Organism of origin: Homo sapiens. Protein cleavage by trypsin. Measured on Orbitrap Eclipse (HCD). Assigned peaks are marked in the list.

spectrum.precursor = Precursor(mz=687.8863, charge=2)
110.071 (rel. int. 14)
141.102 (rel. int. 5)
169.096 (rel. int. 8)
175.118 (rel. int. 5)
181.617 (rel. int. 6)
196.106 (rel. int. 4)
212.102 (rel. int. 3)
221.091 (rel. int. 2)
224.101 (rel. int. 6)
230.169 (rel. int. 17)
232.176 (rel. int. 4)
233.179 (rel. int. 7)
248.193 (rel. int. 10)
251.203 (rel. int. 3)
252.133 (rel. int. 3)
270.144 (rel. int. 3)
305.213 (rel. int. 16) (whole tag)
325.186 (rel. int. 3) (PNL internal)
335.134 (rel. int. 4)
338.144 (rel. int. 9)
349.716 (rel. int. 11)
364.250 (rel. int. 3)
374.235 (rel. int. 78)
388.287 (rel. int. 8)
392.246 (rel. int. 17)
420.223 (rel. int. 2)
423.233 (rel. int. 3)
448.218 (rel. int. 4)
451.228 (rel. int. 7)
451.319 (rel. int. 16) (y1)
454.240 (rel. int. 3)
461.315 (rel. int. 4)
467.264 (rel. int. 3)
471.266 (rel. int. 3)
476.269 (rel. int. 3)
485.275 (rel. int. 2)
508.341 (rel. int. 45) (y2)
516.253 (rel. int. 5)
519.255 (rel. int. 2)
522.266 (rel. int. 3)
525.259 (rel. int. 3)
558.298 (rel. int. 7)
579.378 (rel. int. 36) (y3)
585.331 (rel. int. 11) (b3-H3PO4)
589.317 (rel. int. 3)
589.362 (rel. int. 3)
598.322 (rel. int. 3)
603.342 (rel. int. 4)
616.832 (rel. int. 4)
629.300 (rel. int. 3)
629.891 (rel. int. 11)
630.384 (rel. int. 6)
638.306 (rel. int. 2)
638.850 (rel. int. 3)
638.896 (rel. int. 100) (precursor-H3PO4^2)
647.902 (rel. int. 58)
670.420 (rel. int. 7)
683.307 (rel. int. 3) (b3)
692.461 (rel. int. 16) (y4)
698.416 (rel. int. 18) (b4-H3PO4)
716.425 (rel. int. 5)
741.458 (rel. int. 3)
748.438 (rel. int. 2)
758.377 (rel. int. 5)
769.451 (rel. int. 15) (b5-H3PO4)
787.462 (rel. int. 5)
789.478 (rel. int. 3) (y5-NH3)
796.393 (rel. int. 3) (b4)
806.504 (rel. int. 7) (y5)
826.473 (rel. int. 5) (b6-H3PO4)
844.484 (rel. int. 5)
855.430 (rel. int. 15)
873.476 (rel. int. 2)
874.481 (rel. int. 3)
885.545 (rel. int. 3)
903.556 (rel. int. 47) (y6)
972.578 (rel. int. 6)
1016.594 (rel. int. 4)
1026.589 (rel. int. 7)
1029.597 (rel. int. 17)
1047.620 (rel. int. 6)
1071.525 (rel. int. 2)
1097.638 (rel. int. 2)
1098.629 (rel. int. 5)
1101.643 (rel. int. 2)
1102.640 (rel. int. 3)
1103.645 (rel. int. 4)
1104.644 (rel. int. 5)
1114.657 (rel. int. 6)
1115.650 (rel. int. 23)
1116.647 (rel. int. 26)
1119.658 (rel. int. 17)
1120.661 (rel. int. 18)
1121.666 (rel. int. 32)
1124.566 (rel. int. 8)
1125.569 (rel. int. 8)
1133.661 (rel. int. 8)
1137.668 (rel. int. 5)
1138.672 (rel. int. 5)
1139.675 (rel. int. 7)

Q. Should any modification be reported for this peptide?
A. Yes, this peptide has a TMTpro tag on the N-terminus, phosphorylation on S1 and a TMTpro tag on K7.

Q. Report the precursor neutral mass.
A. Taking the proton mass 1.00728 off the m/z and then multiplying by 2 gives 1373.758 Da.

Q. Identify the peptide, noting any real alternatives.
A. [TMTpro]-S[Phospho]PNLAGK[TMTpro]
Reliability: 0.99

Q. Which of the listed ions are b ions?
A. b3 and b4.

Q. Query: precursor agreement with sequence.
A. Against the calculated m/z of 687.8855, the error is +1.1 ppm.

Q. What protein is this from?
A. Microtubule cross-linking factor 1 (MTCL1, Q9Y4B5), residues 77 to 83.

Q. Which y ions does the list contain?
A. y1, y2, y3, y4, y5 and y6.